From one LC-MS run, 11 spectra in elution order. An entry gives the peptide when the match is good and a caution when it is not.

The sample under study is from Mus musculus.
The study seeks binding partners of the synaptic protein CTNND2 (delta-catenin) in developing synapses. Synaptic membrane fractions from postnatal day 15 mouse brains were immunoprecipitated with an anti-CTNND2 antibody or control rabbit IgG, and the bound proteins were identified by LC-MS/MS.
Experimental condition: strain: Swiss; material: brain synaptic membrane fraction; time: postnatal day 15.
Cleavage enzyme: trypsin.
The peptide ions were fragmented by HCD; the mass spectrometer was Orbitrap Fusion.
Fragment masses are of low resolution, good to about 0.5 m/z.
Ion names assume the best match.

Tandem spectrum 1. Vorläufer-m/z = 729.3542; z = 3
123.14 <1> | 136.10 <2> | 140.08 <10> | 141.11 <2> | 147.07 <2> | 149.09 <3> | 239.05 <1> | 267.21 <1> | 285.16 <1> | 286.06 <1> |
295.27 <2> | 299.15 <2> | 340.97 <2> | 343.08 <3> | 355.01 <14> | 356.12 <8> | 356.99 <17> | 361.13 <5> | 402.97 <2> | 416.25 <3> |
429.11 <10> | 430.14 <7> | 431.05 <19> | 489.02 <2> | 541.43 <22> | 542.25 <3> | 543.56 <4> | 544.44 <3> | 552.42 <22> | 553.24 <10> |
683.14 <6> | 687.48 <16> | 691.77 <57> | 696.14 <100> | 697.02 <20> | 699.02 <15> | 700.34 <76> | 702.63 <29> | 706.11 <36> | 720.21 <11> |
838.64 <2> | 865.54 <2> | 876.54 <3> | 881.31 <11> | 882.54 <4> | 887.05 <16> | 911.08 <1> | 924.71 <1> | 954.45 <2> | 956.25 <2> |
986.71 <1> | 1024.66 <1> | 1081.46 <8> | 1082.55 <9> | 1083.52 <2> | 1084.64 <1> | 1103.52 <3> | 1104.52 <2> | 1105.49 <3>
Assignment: unidentified

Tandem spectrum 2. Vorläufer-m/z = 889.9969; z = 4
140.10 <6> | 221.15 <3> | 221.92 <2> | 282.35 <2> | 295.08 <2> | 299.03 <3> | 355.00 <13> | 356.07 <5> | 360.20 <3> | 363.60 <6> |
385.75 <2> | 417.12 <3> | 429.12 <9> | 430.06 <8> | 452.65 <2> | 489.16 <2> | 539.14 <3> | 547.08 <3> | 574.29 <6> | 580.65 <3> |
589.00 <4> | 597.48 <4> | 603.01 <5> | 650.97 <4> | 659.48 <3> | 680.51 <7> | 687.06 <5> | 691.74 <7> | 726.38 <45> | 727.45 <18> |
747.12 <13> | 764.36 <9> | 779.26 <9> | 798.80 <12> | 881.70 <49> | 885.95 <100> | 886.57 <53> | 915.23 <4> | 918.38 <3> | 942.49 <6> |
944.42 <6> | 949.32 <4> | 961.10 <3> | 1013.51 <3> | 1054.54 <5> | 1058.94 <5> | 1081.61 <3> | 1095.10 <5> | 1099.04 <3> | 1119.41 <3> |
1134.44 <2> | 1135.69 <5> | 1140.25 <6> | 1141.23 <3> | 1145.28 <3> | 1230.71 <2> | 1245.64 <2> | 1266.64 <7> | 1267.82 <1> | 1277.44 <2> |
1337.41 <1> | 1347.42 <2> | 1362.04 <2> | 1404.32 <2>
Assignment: none found

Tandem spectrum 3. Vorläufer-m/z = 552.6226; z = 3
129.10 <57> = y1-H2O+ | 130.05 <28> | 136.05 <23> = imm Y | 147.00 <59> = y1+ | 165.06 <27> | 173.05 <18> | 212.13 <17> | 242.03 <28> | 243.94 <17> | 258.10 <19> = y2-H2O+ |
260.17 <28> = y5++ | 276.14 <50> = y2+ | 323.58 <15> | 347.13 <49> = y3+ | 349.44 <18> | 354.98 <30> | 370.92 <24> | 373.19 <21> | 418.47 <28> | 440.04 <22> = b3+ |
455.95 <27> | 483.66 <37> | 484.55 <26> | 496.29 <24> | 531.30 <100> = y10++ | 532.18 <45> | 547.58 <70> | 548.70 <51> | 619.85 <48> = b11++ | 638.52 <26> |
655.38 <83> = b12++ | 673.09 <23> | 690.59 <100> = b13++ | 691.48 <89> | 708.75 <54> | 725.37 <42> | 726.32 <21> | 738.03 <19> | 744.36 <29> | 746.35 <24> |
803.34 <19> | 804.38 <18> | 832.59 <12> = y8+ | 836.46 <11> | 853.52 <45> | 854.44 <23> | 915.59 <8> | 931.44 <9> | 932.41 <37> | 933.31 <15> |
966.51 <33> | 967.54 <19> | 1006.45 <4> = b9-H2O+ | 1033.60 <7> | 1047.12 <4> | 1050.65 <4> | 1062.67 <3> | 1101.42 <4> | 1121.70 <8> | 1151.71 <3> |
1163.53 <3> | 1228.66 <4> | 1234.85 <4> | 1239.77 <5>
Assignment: FYEGVVELSLTAAEK (prob. 95%)
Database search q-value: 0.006; Organism: Mus musculus

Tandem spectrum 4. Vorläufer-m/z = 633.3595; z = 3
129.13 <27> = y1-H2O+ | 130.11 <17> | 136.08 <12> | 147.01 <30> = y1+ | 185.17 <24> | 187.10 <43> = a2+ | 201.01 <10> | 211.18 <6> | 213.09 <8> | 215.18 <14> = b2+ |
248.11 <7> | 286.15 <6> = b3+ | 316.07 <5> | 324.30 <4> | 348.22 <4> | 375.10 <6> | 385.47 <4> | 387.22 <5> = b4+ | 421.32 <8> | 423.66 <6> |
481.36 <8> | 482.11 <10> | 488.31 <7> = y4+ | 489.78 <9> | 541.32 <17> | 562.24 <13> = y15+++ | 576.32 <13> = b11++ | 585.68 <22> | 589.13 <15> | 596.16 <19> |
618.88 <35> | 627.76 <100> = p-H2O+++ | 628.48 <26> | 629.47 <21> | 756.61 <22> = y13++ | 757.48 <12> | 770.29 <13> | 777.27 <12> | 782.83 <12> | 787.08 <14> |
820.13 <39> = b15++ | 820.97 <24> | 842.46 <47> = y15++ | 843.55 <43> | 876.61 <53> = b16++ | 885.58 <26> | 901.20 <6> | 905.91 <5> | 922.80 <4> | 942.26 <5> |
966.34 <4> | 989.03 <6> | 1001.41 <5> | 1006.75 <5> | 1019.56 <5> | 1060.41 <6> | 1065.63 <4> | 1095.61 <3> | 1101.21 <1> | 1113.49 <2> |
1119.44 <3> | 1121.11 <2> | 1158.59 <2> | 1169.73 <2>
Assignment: TLATPAVRRLAMENNIK (prob. 75%)

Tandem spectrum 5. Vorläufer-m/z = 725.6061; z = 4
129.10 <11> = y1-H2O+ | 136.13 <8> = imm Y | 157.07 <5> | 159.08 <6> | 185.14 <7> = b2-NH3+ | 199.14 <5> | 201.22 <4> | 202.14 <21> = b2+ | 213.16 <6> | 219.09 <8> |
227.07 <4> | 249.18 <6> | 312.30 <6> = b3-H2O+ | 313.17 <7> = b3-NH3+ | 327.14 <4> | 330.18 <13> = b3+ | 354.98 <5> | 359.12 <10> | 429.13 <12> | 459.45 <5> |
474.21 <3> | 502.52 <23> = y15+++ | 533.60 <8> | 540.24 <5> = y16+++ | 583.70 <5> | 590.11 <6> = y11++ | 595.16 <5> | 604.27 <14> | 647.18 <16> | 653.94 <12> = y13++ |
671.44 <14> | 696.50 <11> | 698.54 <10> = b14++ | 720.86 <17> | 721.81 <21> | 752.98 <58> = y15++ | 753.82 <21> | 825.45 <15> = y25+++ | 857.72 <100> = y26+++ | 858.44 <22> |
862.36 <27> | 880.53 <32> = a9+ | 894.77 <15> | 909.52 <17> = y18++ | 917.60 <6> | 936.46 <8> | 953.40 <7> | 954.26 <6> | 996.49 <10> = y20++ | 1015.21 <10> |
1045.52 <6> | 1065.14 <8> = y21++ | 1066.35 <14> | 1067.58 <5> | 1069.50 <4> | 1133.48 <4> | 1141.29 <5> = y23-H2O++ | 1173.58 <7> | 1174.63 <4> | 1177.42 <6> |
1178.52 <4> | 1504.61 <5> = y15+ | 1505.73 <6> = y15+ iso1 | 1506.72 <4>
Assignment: SNQPSSAVHSSTVIPTGAYGQVAHSMASK (prob. 90%)
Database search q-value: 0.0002; Organism: Mus musculus

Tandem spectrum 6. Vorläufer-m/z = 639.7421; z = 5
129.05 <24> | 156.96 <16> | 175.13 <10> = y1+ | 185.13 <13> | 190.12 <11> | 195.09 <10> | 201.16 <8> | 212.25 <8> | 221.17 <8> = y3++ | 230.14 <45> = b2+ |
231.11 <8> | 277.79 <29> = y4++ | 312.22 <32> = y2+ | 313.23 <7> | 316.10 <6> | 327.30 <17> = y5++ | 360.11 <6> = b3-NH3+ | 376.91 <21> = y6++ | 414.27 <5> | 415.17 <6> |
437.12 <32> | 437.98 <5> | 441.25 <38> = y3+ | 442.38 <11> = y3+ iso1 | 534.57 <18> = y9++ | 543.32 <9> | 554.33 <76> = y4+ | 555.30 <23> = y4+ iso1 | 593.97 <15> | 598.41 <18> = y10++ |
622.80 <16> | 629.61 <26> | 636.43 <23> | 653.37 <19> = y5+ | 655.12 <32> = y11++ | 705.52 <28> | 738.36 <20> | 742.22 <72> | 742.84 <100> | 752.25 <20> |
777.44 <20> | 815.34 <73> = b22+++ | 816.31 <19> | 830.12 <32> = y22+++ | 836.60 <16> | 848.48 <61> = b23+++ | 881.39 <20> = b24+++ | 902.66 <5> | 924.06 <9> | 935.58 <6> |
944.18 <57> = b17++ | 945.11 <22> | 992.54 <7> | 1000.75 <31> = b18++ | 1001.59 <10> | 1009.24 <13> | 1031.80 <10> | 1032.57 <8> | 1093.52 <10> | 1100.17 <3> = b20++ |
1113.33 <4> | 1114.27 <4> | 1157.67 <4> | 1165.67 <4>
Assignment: TQFSDKPVQDRGLVVTDIKAEDVVLEHR (prob. 98%)
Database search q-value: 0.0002; Organism: Mus musculus

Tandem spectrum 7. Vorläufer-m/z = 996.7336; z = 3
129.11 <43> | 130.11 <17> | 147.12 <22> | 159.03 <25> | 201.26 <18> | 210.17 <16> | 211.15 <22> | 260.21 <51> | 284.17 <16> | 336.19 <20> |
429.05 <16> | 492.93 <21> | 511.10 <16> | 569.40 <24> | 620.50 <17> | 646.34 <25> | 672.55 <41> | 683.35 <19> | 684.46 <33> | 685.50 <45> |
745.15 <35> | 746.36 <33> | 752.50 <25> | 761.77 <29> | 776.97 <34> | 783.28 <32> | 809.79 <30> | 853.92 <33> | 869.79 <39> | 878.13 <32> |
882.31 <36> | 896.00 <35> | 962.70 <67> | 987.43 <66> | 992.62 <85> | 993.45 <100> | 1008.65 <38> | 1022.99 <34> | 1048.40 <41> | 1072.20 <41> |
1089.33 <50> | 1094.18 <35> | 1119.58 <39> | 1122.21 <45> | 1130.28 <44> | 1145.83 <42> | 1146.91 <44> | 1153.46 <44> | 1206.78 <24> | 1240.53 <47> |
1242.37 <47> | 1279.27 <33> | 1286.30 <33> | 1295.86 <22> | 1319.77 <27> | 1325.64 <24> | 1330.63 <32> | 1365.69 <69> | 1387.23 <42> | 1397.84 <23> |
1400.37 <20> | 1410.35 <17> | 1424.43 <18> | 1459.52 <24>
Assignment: unassigned

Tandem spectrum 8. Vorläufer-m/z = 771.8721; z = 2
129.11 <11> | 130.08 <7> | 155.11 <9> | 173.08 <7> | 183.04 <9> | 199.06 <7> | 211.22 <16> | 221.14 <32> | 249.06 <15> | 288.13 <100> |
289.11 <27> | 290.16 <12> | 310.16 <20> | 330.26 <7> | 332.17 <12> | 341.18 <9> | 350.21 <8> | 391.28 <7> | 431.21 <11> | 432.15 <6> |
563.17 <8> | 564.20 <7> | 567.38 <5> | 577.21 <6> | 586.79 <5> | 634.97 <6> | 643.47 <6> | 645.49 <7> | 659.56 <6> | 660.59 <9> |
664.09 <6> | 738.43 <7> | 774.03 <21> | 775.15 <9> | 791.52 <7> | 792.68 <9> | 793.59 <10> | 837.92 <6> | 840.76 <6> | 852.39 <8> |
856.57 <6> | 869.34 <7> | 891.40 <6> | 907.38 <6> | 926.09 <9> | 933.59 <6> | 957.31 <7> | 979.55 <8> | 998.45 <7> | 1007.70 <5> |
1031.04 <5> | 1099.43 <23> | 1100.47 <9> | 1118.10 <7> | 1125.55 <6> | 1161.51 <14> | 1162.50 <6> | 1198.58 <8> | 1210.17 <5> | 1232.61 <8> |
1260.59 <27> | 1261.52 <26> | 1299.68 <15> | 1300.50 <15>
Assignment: no reliable match

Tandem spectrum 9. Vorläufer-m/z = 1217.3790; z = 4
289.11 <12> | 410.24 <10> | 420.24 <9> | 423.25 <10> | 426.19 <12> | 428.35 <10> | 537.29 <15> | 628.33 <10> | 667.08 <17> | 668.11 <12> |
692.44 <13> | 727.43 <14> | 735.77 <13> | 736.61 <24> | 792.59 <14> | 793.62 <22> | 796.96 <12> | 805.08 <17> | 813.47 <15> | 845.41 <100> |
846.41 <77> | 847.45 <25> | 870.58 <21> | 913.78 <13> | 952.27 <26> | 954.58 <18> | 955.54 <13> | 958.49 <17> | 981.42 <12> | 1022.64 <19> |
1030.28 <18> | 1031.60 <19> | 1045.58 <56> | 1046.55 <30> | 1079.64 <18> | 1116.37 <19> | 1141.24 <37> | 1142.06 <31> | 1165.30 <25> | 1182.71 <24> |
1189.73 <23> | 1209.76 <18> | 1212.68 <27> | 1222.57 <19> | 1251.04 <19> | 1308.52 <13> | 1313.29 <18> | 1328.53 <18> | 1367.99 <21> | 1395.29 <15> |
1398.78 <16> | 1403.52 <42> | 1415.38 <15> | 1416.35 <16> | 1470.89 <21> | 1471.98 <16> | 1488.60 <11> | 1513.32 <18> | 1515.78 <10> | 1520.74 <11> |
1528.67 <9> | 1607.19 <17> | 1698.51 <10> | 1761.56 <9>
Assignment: not identified

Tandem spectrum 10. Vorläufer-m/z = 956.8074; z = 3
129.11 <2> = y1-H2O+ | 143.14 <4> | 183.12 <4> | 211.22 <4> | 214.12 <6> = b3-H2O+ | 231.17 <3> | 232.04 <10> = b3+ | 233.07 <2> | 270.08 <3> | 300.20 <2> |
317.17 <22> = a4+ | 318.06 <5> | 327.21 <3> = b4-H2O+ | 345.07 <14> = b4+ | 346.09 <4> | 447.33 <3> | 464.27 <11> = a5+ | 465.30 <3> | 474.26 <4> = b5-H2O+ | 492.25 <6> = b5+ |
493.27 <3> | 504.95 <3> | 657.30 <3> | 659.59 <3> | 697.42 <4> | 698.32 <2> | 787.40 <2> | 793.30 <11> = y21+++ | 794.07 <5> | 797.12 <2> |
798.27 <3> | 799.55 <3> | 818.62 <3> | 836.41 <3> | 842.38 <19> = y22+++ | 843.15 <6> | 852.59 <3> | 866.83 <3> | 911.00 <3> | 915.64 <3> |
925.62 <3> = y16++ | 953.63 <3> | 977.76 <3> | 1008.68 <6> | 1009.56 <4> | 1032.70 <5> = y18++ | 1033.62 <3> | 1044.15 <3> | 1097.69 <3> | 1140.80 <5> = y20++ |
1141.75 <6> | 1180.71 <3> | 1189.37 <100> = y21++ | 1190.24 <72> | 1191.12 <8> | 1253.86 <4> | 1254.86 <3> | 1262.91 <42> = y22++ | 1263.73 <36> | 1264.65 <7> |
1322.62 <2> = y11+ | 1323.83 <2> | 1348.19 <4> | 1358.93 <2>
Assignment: SSGIFPSETLEIGEVVEKDTTELMEK (prob. 90%)
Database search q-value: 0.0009; Organism: Mus musculus

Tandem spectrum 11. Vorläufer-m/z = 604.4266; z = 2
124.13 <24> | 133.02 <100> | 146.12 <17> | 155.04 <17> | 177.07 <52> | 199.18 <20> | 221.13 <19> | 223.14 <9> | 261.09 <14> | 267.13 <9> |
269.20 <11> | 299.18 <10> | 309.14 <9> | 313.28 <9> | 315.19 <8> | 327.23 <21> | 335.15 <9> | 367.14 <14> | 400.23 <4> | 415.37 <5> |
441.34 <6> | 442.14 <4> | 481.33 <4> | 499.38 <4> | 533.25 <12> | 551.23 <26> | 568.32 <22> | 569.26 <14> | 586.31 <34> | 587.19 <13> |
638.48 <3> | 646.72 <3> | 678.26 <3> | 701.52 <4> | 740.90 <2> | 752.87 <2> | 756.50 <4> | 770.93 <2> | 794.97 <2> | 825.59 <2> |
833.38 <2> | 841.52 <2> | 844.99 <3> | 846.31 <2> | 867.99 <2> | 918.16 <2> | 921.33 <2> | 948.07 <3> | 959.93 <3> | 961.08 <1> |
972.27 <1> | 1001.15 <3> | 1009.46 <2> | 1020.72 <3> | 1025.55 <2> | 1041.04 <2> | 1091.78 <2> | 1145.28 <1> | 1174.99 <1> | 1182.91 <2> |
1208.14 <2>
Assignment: none found